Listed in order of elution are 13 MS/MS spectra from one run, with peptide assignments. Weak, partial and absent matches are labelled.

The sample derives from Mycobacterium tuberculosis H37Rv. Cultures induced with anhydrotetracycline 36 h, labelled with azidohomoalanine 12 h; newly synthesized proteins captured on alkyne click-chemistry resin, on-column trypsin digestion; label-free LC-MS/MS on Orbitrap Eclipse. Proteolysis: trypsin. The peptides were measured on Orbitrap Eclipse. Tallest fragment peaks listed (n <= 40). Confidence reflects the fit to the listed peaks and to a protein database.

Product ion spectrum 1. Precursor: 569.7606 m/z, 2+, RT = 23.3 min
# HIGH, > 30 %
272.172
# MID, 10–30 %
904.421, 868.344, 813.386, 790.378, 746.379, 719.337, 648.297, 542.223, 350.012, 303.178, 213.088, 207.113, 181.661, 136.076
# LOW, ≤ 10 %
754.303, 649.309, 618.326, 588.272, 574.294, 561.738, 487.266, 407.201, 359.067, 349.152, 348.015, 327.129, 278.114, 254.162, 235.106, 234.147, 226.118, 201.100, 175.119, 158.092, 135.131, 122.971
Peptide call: AYNAATEN[+0.9840]QR [probable, 95%]
Modified residues: deamidation on N8
Formula: C46H71N15O19
Bonds covered: 6 of 9
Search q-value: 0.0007
Fragment ions:
- imm Y, 136.076
- y1-NH3, 158.092
- y1, 175.119
- a2, 207.113
- b2, 235.106
- y2, 303.178
- b3, 349.152
- y5, 648.297
- y6, 719.337
- y7, 790.378
- y8, 904.421

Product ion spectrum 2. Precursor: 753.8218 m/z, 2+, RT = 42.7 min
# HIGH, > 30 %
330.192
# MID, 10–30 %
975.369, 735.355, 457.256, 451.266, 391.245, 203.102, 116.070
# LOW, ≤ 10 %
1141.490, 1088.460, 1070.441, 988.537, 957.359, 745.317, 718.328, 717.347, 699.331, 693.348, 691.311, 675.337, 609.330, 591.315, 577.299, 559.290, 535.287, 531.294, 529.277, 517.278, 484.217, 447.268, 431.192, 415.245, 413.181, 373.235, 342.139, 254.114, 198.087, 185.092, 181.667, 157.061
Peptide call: TGSGGAAQDDDLAGSSP with an M+1 precursor [probable, 90%]
Modified residues: none
Formula: C58H92N18O29
Bonds covered: 6 of 16
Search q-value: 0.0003
Fragment ions:
- y1, 116.070
- y2-H2O, 185.092
- y2, 203.102
- b5-H2O, 342.139
- b6-H2O, 413.181
- b6, 431.192
- b7-H2O, 484.217
- b9, 745.317
- b11-H2O, 957.359
- b11, 975.369
- b12-H2O, 1070.441
- b12, 1088.460
- b13-H2O, 1141.490

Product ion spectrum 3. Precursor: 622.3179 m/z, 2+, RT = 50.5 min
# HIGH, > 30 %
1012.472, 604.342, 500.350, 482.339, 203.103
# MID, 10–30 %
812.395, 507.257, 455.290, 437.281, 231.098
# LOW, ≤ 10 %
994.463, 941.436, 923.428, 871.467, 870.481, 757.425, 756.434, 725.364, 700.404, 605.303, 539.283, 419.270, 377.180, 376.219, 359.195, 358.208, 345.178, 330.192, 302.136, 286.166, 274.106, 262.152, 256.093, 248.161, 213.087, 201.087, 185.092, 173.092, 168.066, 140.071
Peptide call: ASDVNGPLIN[+0.9840]SR [probable, 90%]
Modified residues: deamidation on N10
Formula: C51H86N16O20
Bonds covered: 6 of 11
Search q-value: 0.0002
Fragment ions:
- b3-H2O, 256.093
- y2, 262.152
- b3, 274.106
- y3, 377.180
- y6, 700.404
- y7, 757.425
- y8, 871.467

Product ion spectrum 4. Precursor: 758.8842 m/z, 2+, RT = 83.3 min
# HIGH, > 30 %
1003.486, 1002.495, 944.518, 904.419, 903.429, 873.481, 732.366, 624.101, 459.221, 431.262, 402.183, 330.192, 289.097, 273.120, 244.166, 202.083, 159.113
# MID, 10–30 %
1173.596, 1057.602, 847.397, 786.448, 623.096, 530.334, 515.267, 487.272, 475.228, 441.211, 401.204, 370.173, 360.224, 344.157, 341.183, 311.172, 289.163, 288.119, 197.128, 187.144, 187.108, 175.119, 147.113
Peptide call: LTEGLVGN[+0.9840]GSIGEGGR [secure, 98%]
Modified residues: deamidation on N8
Formula: C62H105N19O25
Bonds covered: 9 of 15
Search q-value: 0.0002
Fragment ions:
- y1, 175.119
- a2, 187.144
- b2-H2O, 197.128
- int. TEG, 288.119
- y3, 289.163
- b4, 401.204
- y5, 475.228
- y8, 732.366
- y9, 847.397
- y10, 904.419
- y11, 1003.486
- y13, 1173.596

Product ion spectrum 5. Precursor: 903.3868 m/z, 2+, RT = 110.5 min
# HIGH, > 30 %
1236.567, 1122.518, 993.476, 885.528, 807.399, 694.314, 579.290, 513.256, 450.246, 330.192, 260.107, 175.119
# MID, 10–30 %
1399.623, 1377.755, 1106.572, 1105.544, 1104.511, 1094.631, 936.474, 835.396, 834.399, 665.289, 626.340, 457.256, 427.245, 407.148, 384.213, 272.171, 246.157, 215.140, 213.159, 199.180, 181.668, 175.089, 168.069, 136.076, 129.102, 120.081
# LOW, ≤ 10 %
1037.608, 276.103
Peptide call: MAGM[+15.9949]YNEWLDEGFAR [probable, 85%]; M[+15.9949]AGMYNEWLDEGFAR [outside chance, 10%]
The doubt is over which residue is modified.
Modified residues: oxidation on M4
Formula: C79H112N20O25S2
Bonds covered: 11 of 14
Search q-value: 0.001
Fragment ions for the leading candidate:
- imm F, 120.081
- imm Y, 136.076
- a2, 175.089
- y1, 175.119
- y2, 246.157
- b3, 260.107
- int. AGM[+15.9949], 276.103
- y4, 450.246
- y5, 579.290
- y6, 694.314
- y7, 807.399
- y8, 993.476
- y9-H2O, 1104.511
- y9, 1122.518
- y10, 1236.567
- y11, 1399.623

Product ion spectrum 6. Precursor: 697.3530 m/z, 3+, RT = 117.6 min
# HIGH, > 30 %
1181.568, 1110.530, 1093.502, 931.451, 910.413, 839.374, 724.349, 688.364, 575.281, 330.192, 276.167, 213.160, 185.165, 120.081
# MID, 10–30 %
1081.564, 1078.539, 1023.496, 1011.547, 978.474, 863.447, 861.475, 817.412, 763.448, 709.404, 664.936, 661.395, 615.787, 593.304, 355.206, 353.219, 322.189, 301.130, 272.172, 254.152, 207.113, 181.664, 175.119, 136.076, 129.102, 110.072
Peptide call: LAHVLTAGM[+15.9949]TFNELPSDTR with an M+1 precursor [secure, 99%]
Modified residues: oxidation on M9
Formula: C90H145N25O30S
Bonds covered: 8 of 18
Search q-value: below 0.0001
Fragment ions:
- imm H, 110.072
- imm F, 120.081
- y1, 175.119
- y2, 276.167
- b3, 322.189
- y5, 575.281
- y6, 688.364
- b8, 763.448
- y7, 817.412
- y8, 931.451

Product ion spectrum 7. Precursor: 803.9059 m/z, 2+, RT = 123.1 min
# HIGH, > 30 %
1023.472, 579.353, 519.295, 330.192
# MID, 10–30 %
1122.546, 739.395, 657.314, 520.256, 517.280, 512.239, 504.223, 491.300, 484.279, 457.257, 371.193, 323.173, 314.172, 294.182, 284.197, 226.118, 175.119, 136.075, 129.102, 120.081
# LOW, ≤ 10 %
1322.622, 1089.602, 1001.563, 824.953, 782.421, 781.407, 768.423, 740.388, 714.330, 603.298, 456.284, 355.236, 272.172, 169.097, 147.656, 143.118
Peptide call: GLIAEVPGHEVHGSGF with an M+1 precursor [probable, 90%]
Modified residues: none
Formula: C72H108N20O22
Bonds covered: 6 of 15
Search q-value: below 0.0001
Fragment ions:
- imm F, 120.081
- a2, 143.118
- b3, 284.197
- int. IAE, 314.172
- b4, 355.236
- a5, 456.284
- b5, 484.279
- y5, 504.223
- y10^2, 512.239
- int. PGHEV, 520.256
- y6, 603.298
- int. PGHEVH, 657.314
- y7-H2O, 714.330
- y10, 1023.472
- y11, 1122.546
- y13, 1322.622

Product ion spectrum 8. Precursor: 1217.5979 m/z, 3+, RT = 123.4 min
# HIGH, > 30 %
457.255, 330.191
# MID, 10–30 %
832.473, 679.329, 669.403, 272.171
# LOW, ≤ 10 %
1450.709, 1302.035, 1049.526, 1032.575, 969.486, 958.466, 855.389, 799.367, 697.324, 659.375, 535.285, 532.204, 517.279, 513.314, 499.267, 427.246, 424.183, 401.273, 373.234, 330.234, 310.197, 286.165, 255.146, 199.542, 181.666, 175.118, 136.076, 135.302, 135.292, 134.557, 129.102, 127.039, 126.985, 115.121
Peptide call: WKGENVATTQVEAALASDQTVEEC[+57.0215]TVYGVQIPR with an M+1 precursor [uncertain, 55%]
Fragment ions:
- imm Y, 136.076
- y1, 175.118
- y2-NH3, 255.146
- y2, 272.171
- y4, 513.314
- y6, 669.403
- b6-NH3, 697.324
- y7, 832.473
- b9-H2O, 969.486
- y9, 1032.575
- y12, 1450.709

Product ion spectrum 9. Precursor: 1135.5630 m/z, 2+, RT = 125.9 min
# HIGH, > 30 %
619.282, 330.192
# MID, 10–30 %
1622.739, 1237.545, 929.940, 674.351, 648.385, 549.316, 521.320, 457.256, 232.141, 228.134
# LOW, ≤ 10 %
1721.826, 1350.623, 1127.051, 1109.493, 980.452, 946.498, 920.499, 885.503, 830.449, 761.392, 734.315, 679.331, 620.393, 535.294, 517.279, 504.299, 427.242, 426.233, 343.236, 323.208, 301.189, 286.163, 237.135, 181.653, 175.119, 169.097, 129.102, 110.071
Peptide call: GVALAHVSGQIQEFVDSGAGN[+0.9840]GR [probable, 95%]
Modified residues: deamidation on N21
Formula: C96H152N30O34
Bonds covered: 12 of 22
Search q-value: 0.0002
Fragment ions:
- imm H, 110.071
- a2, 129.102
- y1, 175.119
- b3, 228.134
- y2, 232.141
- int. HV, 237.135
- b4-H2O, 323.208
- a6, 521.320
- b6, 549.316
- y7, 619.282
- a7, 620.393
- b7, 648.385
- y8, 734.315
- b10, 920.499
- y18^2, 929.940
- y10, 980.452
- y11, 1109.493
- parent-NH3^2, 1127.051
- y12, 1237.545
- y13, 1350.623
- y16, 1622.739
- y17, 1721.826

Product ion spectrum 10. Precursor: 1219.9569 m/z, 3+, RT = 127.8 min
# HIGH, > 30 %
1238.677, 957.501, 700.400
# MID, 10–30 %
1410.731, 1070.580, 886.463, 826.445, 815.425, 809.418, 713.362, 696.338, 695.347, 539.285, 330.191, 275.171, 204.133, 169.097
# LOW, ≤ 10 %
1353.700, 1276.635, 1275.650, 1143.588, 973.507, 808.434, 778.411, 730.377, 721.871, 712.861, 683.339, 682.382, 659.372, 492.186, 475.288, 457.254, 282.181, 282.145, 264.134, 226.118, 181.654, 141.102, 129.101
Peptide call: GAAGNTGALIFTSPTTLVVMTGDAGDPALAADPQSLAGK with an M+1 precursor [probable, 90%]
Modified residues: none
Formula: C158H258N42O55S
Bonds covered: 14 of 38
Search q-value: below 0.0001
Fragment ions:
- y1-H2O, 129.101
- int. PA-CO, 141.102
- int. PA, 169.097
- y2, 204.133
- int. PQ, 226.118
- y3, 275.171
- int. PAL, 282.181
- y5, 475.288
- int. PALAAD, 539.285
- y7-H2O, 682.382
- b9-H2O, 695.347
- b9-NH3, 696.338
- y7, 700.400
- b9, 713.362
- b10-H2O, 808.434
- b10-NH3, 809.418
- y8, 815.425
- b10, 826.445
- y9, 886.463
- y10, 957.501
- b11, 973.507
- y11, 1070.580
- b13-H2O, 1143.588
- y13, 1238.677
- y14, 1353.700
- y15, 1410.731

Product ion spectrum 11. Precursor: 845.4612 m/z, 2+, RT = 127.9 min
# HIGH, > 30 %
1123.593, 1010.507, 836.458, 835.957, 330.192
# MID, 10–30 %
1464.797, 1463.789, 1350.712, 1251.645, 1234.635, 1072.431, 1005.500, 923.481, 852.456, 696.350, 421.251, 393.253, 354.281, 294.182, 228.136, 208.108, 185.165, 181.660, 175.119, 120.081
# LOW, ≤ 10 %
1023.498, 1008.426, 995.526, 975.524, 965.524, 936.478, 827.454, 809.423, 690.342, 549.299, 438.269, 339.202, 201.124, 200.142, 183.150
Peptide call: QPIVQLSNLSWTFR with an M+1 precursor [secure, 99%]
Modified residues: none
Formula: C78H121N21O21
Bonds covered: 9 of 13
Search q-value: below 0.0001
Fragment ions:
- imm F, 120.081
- y1, 175.119
- int. LS, 201.124
- b2-H2O, 208.108
- int. VQ, 228.136
- b3, 339.202
- b4-NH3, 421.251
- b4, 438.269
- b5-NH3, 549.299
- y5, 696.350
- y6, 809.423
- parent-H2O^2, 835.957
- parent-NH3^2, 836.458
- y7, 923.481
- y8, 1010.507
- y9, 1123.593
- y10-NH3, 1234.635
- y10, 1251.645
- y11, 1350.712
- y12, 1463.789
- y12 M+1, 1464.797

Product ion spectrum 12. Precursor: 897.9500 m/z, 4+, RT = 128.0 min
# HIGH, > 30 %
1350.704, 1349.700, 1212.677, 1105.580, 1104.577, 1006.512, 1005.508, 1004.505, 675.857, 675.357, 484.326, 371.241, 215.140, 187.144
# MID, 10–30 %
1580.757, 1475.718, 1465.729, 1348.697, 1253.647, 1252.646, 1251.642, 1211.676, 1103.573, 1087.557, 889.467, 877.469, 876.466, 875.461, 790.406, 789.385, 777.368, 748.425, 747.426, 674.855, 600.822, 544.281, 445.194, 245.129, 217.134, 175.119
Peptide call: unassigned

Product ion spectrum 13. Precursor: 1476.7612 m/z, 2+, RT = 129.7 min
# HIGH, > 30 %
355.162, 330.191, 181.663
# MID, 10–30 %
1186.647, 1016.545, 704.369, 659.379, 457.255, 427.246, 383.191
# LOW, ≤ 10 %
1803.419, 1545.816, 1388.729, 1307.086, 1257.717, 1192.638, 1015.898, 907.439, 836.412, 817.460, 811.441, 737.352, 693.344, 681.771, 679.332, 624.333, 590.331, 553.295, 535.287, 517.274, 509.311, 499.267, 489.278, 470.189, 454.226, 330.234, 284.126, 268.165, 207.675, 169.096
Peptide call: VDPAADPAVAGLLGC[+57.0215]GVMAGLGAAINTGGVTR with an M+1 precursor [probable, 90%]
Modified residues: carbamidomethylation on C15
Formula: C125H211N37O41S2
Bonds covered: 12 of 31
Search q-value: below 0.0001
Fragment ions:
- int. PAV, 268.165
- int. DPA, 284.126
- int. DPAA, 355.162
- b4, 383.191
- b5, 454.226
- y5, 489.278
- int. PAVAGL, 509.311
- y6, 590.331
- y7, 704.369
- b8, 737.352
- y8, 817.460
- b9, 836.412
- b10, 907.439
- y11, 1016.545
- y13, 1186.647
- y15, 1388.729